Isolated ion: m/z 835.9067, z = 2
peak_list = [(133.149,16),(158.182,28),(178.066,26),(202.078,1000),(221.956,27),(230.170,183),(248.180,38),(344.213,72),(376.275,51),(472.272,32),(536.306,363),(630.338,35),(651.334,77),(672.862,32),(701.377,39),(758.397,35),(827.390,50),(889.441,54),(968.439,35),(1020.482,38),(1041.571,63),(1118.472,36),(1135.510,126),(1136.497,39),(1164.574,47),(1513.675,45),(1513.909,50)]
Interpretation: [+229.1629]-NQTGAGMMDC[+57.0215]K[+229.1629]
Reliability: almost certain, 99%
Modified residues: a TMT 6/10/11-plex tag on the N-terminus, carbamidomethylation on C10 and a TMT 6/10/11-plex tag on K11
Molecular formula: C61[13C]8H117N17[15N]2O22S3
Calculated mass: 1669.7992 Da
Precursor mass error: -0.2 ppm
Backbone bonds with an ion: 9 of 10
Precursor neutral mass: 1669.799 Da
Order not shown by the fragments: T3-G4
Assignments: 230.170 is cleaved tag | 344.213 is b1 | 376.275 is y1 | 472.272 is b2 | 536.306 is y2 | 630.338 is b4 | 651.334 is y3 | 701.377 is b5 | 758.397 is b6 | 827.390 is parent-NH3++ | 889.441 is b7 | 1020.482 is b8 | 1118.472 is b9-NH3 | 1135.510 is b9

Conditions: The sample was taken from Chryseobacterium sp. P567. Experimental condition: strain: WX1; material: cells; time: 24 h; medium: doxycycline degradation medium. The peptides come from proteins digested with trypsin. Setup: Orbitrap Exploris 480, HCD.